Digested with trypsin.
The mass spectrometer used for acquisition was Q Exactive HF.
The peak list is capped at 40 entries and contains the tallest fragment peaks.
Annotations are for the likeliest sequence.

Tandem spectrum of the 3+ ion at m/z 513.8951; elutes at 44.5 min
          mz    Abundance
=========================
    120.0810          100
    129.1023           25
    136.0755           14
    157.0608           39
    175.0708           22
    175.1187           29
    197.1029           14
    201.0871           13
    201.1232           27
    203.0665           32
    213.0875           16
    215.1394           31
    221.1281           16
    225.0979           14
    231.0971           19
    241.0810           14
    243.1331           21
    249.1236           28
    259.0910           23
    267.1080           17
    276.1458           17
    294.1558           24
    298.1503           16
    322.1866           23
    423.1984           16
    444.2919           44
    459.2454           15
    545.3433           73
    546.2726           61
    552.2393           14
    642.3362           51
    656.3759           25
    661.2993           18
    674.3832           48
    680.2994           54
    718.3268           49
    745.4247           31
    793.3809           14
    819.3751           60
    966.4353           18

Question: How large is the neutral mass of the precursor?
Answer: Taking the proton mass 1.00728 off the m/z and then multiplying by 3 gives 1538.663 Da.

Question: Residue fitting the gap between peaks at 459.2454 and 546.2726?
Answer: The residue mass of serine (S) is 87.0320, which matches the gap of 87.0272.

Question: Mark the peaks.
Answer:
  175.1187 y1 +R
  322.1866 y2 +F
  459.2454 y3 +H
  546.2726 y4 +S
  661.2993 y5 +D
  718.3268 y6 +G
  819.3751 y7 +T
  966.4353 y8 +F
  203.0665 b2 +SD
  175.0708 a2
  120.0810 imm(F)

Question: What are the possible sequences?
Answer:
1. SDIEEFTGDSHFR: secure, 99%

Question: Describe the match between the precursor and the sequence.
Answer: Calculation gives m/z 513.8952, hence an error of -0.2 ppm.